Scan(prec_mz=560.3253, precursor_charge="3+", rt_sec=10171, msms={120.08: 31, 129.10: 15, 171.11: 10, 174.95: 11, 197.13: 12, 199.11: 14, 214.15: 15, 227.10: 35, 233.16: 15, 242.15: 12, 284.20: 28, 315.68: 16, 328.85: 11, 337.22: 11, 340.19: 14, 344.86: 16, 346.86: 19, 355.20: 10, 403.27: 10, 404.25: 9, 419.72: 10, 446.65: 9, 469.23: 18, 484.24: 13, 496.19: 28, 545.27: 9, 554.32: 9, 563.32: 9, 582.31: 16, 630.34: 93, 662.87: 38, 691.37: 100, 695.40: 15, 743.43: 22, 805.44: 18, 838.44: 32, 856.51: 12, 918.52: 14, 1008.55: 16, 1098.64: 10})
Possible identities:
- QLIPELELLPEKEK (99%)
Theoretical neutral mass: 1677.9553 Da
Share of listed intensity explained: 48%
Bonds covered: 7 of 13
Protein's organism: Homo sapiens
Measured neutral mass: 1677.954 Da
Peak labels:
129.10: y(1)-H2O
214.15: a(2)
242.15: b(2)
315.68: y(5)(2+)
337.22: b(3)-H2O
340.19: IPE internal
355.20: PEK internal
404.25: y(3)
469.23: PELE internal
484.24: PEKE internal
554.32: precursor-H2O(3+)
563.32: b(5)-H2O
582.31: PELEL internal
630.34: y(5)
662.87: y(11)(2+)
695.40: PELELL internal
743.43: y(6)
805.44: b(7)-H2O
856.51: y(7)
918.52: b(8)-H2O
1098.64: y(9)

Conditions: The sample is from Homo sapiens. Experimental condition: strain: K562; treatment: none (nuclear proteome); extract: nuclear extract, FASP digest; method: label-free, UPS2 spike-in. Fragmentation technique: HCD.